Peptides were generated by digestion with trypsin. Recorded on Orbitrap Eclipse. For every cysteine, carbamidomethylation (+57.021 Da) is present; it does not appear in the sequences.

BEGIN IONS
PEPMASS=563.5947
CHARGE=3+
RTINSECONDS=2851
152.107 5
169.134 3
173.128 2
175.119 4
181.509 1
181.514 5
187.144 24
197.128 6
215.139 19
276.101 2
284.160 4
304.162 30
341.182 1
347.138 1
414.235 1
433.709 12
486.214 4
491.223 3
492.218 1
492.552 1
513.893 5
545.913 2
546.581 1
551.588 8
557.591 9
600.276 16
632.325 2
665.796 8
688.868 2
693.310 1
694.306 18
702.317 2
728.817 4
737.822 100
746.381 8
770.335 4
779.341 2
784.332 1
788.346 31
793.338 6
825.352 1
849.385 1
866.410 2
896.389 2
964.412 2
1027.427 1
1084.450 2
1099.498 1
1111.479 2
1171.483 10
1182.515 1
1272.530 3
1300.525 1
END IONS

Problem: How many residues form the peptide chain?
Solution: Number of residues: 15.

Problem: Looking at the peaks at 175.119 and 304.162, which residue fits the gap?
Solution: The match is glutamate (E): gap 129.043, residue mass 129.043.

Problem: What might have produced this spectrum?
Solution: LTSGMAFDFSGRDER [99%]

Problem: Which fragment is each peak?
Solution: 737.822 y13^2; 788.346 y14^2; 304.162 y2; 187.144 a2; 215.139 b2; 694.306 y12^2; 600.276 y10^2; 433.709 y7^2; 557.591 precursor-18^3; 665.796 y11^2; 197.128 b2-18; 175.119 y1; 728.817 y13-18^2; 284.160 b3-18; 491.223 y8^2; 779.341 y14-18^2; 866.410 y7; 276.101 SGM internal; 702.317 y6-17; 964.412 y8-17; 1111.479 y9-17; 492.552 y13^3 isotope; 693.310 b13^2; 1182.515 y10-17; 492.218 y13^3; 341.182 b4-18; 849.385 y7-17; 347.138 SGMA internal